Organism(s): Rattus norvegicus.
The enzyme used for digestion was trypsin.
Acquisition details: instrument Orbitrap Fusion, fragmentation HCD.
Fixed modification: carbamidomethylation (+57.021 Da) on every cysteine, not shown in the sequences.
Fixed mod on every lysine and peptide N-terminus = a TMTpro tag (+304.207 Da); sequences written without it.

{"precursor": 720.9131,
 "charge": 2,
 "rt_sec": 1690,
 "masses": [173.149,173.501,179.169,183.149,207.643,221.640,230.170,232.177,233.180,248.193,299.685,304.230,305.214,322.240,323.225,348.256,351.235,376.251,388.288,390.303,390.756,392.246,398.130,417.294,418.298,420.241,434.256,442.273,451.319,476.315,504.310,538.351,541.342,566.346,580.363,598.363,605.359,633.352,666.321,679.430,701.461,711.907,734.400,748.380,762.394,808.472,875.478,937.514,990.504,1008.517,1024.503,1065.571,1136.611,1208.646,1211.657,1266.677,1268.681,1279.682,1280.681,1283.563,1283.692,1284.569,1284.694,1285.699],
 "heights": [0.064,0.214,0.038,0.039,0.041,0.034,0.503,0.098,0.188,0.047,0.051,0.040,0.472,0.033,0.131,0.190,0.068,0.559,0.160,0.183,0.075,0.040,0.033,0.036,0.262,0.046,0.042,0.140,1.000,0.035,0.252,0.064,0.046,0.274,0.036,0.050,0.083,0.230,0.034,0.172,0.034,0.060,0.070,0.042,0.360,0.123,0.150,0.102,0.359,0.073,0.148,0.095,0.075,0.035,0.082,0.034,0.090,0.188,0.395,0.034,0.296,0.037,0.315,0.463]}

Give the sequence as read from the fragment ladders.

A precursor at m/z 720.9131 with charge 2+ means a neutral mass of 1439.812 Da.

y ions, from the C-terminus, starting at water plus a proton (19.018):
y1 451.319: +432.301 = K(+304.21)
y2 566.346: +115.027 = D
y3 679.430: +113.084 = L/I
y4 808.472: +129.042 = E
y5 937.514: +129.042 = E
y6 1065.571: +128.057 = Q
Whole peptide (MH+) minus the last y ion: 375.25 = A with the terminal +304.21

Starting from a proton (1.007), the b series reads from the N-terminus:
b1 376.251: +375.244 = A with the terminal +304.21
b2 504.310: +128.059 = Q
b3 633.352: +129.042 = E
b4 762.394: +129.042 = E
b5 875.478: +113.084 = L/I
b6 990.504: +115.026 = D
Gap between the last b ion and the whole peptide (MH+, less water): 432.30 = K(+304.21)

Assigned peptide AQEELDK, theoretical mass 1439.812 Da. Telling L from I takes more than these masses.

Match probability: 0.99
Interpreted peaks: 305.214 = cleaved tag | 348.256 = a1 | 376.251 = b1 | 451.319 = y1 | 476.315 = a2 | 504.310 = b2 | 566.346 = y2 | 605.359 = a3 | 633.352 = b3 | 679.430 = y3 | 711.907 = p-H2O++ | 734.400 = a4 | 762.394 = b4 | 808.472 = y4 | 875.478 = b5 | 937.514 = y5 | 990.504 = b6 | 1065.571 = y6